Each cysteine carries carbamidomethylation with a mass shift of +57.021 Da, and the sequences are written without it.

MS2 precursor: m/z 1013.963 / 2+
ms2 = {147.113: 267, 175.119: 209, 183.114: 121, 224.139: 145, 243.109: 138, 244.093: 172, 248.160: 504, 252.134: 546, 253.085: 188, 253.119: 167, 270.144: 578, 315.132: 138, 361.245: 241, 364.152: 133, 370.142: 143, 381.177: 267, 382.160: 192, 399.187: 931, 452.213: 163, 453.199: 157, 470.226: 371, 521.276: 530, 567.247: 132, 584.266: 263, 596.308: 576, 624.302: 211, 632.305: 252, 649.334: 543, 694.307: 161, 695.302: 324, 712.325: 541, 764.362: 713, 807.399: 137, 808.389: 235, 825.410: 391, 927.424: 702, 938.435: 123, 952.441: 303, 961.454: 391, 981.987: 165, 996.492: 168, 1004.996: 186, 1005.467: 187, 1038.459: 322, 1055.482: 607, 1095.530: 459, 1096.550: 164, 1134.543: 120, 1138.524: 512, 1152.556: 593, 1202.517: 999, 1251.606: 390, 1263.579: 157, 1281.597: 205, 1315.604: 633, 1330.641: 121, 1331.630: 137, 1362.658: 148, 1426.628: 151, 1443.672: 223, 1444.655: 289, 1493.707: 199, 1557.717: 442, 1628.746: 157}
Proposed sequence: no peptide assigned

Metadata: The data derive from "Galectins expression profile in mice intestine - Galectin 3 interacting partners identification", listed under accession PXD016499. Species: Mus musculus. Sample conditions: strain: C57BL/6; material: jejunum enterocytes. Cleavage enzyme: trypsin. The data were collected using HCD fragmentation.